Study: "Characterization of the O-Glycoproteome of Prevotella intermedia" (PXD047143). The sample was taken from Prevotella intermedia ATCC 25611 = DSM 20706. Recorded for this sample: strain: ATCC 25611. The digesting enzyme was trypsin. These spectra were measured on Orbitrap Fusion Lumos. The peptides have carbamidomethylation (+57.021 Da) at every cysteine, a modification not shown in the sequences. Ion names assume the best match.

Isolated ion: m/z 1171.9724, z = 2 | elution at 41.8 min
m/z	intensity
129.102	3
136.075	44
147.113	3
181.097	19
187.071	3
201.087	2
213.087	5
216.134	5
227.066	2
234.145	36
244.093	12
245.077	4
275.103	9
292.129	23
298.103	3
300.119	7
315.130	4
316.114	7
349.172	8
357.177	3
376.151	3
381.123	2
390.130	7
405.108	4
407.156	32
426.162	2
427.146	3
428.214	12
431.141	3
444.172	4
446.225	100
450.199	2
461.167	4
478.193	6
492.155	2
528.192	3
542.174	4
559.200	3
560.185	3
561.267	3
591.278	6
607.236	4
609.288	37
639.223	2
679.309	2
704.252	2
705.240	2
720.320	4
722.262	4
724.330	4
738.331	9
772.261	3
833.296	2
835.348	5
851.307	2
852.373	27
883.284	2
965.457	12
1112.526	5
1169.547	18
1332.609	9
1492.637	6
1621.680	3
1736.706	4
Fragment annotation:
- y(1)-H2O+, 129.102
- imm. Y, 136.075
- y(1)+, 147.113
- internal DA, 187.071
- internal AE, 201.087
- internal PD, 213.087
- y(2)-H2O+, 216.134
- internal ED-H2O, 227.066
- y(2)+, 234.145
- internal QD, 244.093
- internal ED, 245.077
- b(2)-NH3+, 275.103
- b(2)+, 292.129
- internal DAE-H2O, 298.103
- internal PDS, 300.119
- internal QDA, 315.130
- internal DAE, 316.114
- y(3)+, 349.172
- internal INE, 357.177
- internal YPD, 376.151
- internal CYG, 381.123
- b(3)-NH3+, 390.130
- internal DEC, 405.108
- b(3)+, 407.156
- y(4)-H2O+, 428.214
- internal DAED, 431.141
- internal QDAE, 444.172
- y(4)+, 446.225
- a(4)+, 450.199
- b(4)-NH3+, 461.167
- b(4)+, 478.193
- internal CYGF, 528.192
- y(5)-H2O+, 591.278
- b(5)+, 607.236
- y(5)+, 609.288
- b(6)-H2O+, 704.252
- b(6)-NH3+, 705.240
- y(6)-H2O+, 720.320
- b(6)+, 722.262
- y(6)+, 738.331
- b(7)-H2O+, 833.296
- y(7)-NH3+, 835.348
- b(7)+, 851.307
- y(7)+, 852.373
- y(8)+, 965.457
- y(9)+, 1112.526
- y(10)+, 1169.547
- y(11)+, 1332.609
- y(12)+, 1492.637
- y(13)+, 1621.680
- y(14)+, 1736.706
What it could be:
  YQDAEDECYGFINEYPDSK	confident
Modifications: only the fixed ones; Elemental formula: C102H139N23O39S; Calculated monoisotopic mass: 2341.9321 Da; Cleavages seen: 17 of 18; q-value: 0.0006; Observed mass: 2341.930 Da; Stretches of unproven order: Y1-Q2